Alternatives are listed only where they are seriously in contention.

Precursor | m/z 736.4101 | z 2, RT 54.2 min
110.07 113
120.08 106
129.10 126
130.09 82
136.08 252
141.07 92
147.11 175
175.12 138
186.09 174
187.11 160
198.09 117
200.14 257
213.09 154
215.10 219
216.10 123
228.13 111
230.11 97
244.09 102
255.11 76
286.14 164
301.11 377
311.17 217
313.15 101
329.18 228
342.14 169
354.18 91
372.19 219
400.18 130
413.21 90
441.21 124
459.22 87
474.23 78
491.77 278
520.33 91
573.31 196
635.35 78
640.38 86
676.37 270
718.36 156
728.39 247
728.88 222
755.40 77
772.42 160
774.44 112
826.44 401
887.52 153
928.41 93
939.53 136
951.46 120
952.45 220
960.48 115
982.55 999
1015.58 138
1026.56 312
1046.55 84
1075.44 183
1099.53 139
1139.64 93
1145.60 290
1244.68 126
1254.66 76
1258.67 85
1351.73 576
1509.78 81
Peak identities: 129.10 (y1-H2O), 130.09 (y1-NH3), 147.11 (y1), 200.14 (a2), 228.13 (b2), 311.17 (b3-H2O), 329.18 (b3), 774.44 (y7), 887.52 (y8), 1015.58 (y9), 1244.68 (y11)
Leading candidate: NLTQQLEQASIVK
Probability: 90%
Elemental formula: C63H110N18O22 | Calculated mass: 1470.8042 Da | Error: +1.0 ppm | Cleavages seen: 6 of 12 | Protein: Desmoplakin (DSP, P15924) | Residues: 1614-1626 | Organism: Homo sapiens | Cleavage: one end was not made by the enzyme | Residues whose order the peaks leave open: N1-L2, E7-V12

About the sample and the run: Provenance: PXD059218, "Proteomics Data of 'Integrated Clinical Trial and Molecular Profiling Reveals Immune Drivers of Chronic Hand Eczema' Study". organism=Homo sapiens. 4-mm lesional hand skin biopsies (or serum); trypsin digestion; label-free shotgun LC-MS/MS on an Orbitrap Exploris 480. Recorded for this sample: material: skin. Peptides were produced with trypsin as the protease. Mass spectrometer: Orbitrap Exploris 480. Fragmentation method: HCD.